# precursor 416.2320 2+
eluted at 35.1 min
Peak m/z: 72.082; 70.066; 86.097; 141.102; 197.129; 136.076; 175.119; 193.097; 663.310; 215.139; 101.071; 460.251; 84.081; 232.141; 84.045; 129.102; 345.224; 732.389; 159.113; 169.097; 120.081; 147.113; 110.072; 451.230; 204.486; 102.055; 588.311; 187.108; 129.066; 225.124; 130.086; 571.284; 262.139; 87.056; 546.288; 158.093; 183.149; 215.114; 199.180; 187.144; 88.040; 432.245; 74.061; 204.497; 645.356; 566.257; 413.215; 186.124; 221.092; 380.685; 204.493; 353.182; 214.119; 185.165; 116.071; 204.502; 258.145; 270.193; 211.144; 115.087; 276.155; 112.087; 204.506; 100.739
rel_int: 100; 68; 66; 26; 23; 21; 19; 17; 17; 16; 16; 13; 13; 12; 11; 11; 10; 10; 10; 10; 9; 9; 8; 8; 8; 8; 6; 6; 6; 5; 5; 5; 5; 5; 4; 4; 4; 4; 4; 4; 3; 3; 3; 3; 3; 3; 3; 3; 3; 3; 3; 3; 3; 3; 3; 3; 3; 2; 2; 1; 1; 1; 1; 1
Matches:
#1 VSVNGLDK (99%)
PTMs: none; Elemental formula: C35H62N10O13; Calculated mass: 830.4498 Da; Intensity explained: 40%; Backbone bonds with an ion: 6 of 7; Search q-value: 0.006; Observed mass: 830.449 Da; Stretches of unproven order: G5-L6
Annotated peaks:
  72.08 Imm-V
  84.08 Imm-K-17
  86.10 Imm-L/I
  87.06 Imm-N
  88.04 Imm-D
  129.10 y1-18
  130.09 y1-17
  147.11 y1
  159.11 a2
  169.10 b2-18
  187.11 b2
  262.14 y2
  432.25 y4
  546.29 y5
  645.36 y6
  732.39 y7

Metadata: Proteins were digested with trypsin. For these measurements the instrument was Q Exactive.